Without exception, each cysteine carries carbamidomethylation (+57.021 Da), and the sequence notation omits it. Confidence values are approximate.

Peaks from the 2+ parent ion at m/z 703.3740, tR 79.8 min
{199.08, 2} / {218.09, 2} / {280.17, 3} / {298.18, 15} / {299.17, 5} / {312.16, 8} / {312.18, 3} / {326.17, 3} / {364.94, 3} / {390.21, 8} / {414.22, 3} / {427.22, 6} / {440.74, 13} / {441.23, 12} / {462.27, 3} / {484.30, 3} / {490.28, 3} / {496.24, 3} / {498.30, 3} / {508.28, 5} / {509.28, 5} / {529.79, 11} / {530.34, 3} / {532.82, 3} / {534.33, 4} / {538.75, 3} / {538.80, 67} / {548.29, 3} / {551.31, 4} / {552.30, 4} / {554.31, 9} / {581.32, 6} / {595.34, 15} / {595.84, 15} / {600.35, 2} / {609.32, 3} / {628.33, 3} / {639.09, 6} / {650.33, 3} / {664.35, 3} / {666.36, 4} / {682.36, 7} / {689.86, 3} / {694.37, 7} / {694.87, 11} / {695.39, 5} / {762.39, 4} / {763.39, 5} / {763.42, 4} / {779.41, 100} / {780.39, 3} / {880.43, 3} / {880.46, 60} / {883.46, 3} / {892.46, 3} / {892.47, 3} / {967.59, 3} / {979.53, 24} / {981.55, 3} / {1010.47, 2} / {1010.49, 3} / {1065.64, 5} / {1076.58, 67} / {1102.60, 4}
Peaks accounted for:
m/z 280.17: int SLP-H2O
m/z 298.18: int SLP
m/z 312.16: b(3)-H2O
m/z 312.18: y(2)
m/z 390.21: y(6)++
m/z 427.22: b(4)
m/z 440.74: y(7)++
m/z 441.23: y(3)
m/z 490.28: y(8)++
m/z 508.28: b(5)-H2O
m/z 529.79: y(9)-H2O++
m/z 538.80: y(9)++
m/z 554.31: y(4)
m/z 595.34: y(10)++
m/z 595.84: y(10)++ isotope
m/z 609.32: b(6)-H2O
m/z 664.35: y(5)-H2O
m/z 682.36: y(5)
m/z 694.37: parent-H2O++
m/z 694.87: parent-NH3++
m/z 762.39: y(6)-NH3
m/z 779.41: y(6)
m/z 880.46: y(7)
m/z 979.53: y(8)
m/z 1076.58: y(9)
First choice: ESLPVTPQIEHR
Reliability: 0.99
Elemental formula: C61H100N18O20
Backbone bonds with an ion: 9 of 11
Protein match: non-specific serine/threonine protein kinase (EDS130_LOCUS7710, A0A813X2V2)
Measured neutral mass: 1404.733 Da
Termini: one end was not made by the enzyme

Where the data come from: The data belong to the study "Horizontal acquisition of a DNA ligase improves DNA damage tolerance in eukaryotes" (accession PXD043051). Taxon: Adineta vaga. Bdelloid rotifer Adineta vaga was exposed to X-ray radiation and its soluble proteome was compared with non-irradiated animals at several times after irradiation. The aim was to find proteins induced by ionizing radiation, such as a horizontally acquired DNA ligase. Recorded for this sample: material: whole animal soluble protein extract. Proteolysis was carried out with trypsin. Run on timsTOF Pro.